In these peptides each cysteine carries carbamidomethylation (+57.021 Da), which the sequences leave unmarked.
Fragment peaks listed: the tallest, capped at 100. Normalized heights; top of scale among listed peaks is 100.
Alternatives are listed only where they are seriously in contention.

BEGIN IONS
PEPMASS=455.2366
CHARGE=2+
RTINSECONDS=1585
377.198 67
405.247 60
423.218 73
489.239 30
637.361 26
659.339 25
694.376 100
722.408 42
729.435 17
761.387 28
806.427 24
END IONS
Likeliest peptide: SQGLTFEK (90%)
Mods: none
Molecular formula: C40H64N10O14
Calculated mass: 908.4603 Da
Mass error: -1.9 ppm
Matched intensity: 41%
Cleavages seen: 3 of 7
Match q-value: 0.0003
Peak labels:
  423.22 y3
  637.36 y5
  694.38 y6

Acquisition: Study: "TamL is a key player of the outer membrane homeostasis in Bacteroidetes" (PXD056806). The sample is from Flavobacterium johnsoniae. The sample: medium: CYE medium. Protein cleavage by trypsin. The instrument used was timsTOF Pro.